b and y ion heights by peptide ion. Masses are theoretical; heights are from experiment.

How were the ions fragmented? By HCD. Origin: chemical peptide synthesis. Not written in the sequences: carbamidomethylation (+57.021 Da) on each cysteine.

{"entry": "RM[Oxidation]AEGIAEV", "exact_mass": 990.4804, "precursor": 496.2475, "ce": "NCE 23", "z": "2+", "data": [[118.086, 212, "y1"], [247.129, 156, "y2"], [304.144, 7, "b2"], [318.166, 110, "y3"], [337.668, 83, "b6^2+"], [373.187, 310, "b7^2+"], [375.181, 13, "b3"], [437.708, 201, "b8^2+"], [488.271, 11, "y5"], [504.223, 50, "b4"], [561.245, 89, "b5"], [674.329, 802, "b6"], [745.366, 999, "b7"], [874.409, 595, "b8"]]}

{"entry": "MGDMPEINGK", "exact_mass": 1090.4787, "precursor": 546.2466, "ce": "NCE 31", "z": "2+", "data": [[147.113, 47, "y1"], [189.069, 135, "b2"], [204.134, 65, "y2"], [304.096, 999, "b3"], [318.177, 221, "y3"], [329.182, 86, "y6^2+"], [394.702, 15, "y7^2+"], [431.261, 155, "y4"], [435.137, 24, "b4"], [560.304, 55, "y5"], [657.357, 962, "y6"], [661.232, 5, "b6"], [774.316, 3, "b7"], [788.397, 144, "y7"], [903.424, 102, "y8"], [960.445, 295, "y9"]]}

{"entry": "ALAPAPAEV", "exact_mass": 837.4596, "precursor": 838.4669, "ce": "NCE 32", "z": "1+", "data": [[118.086, 1, "y1"], [185.128, 65, "b2"], [247.129, 77, "y2"], [256.166, 65, "b3"], [318.166, 44, "y3"], [353.218, 87, "b4"], [415.219, 999, "y4"], [424.255, 59, "b5"], [486.256, 66, "y5"], [521.308, 17, "b6"], [583.309, 310, "y6"], [592.345, 14, "b7"], [654.346, 75, "y7"], [721.388, 10, "b8"]]}

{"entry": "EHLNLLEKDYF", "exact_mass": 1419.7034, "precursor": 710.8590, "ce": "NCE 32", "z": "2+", "data": [[166.086, 215, "y1"], [267.109, 999, "b2"], [329.150, 285, "y2"], [380.193, 404, "b3"], [494.236, 154, "b4"], [546.788, 182, "b9^2+"], [572.271, 270, "y4"], [607.320, 210, "b5"], [628.320, 51, "b10^2+"], [646.338, 65, "y10^2+"], [701.314, 123, "y5"], [720.404, 170, "b6"], [814.398, 110, "y6"], [849.446, 155, "b7"], [927.482, 48, "y7"], [1041.525, 82, "y8"], [1092.568, 80, "b9"], [1154.609, 88, "y9"]]}

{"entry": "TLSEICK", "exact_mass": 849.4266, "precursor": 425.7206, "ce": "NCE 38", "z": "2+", "data": [[147.113, 287, "y1"], [215.139, 133, "b2"], [307.143, 999, "y2"], [420.228, 231, "y3"], [549.270, 59, "y4"], [636.302, 377, "y5"]]}